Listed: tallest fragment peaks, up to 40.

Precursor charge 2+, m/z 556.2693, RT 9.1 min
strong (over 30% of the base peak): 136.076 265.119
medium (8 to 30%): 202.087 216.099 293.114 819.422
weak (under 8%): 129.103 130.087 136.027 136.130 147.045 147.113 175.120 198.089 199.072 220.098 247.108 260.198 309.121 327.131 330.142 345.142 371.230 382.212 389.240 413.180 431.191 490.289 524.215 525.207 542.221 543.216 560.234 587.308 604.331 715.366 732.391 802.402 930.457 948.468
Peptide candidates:
1. YESQNTELK	high, 99%
PTMs: none | Error: +4.3 ppm | Source protein: Zinc finger protein 768 (ZNF768, Q9H5H4) | Residues: 149-157 | Organism: Homo sapiens | Observed mass: 1110.524 Da | Order not shown by the fragments: none
Marked peaks: {"y1+": 147.113, "y2+": 260.198, "y3+": 389.240, "y4+": 490.289, "y5+": 604.331, "y6+": 732.391, "y7+": 819.422, "y8+": 948.468, "b2+": 293.114, "y1-H2O+": 129.103, "y1-NH3+": 130.087, "y3-H2O+": 371.230, "y5-NH3+": 587.308, "y6-NH3+": 715.366, "y7-NH3+": 802.402, "y8-H2O+": 930.457, "a2+": 265.119, "int(SQ-H2O)": 198.089, "int(SQ)": 216.099, "int(ESQ-H2O)": 327.131, "int(SQN)": 330.142, "int(ESQ)": 345.142, "int(SQNT)": 431.191, "immonium Y": 136.076}

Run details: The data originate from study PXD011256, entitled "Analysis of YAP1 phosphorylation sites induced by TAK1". Species: Homo sapiens. Experimental condition: strain: HEK293T; material: cells; genotype: Flag-YAP with HA-TAK1 kinase-dead overexpression; extract: anti-Flag immunoprecipitate (YAP). Protease used: trypsin. Fragmentation was carried out by HCD, with LTQ Orbitrap Elite as the instrument.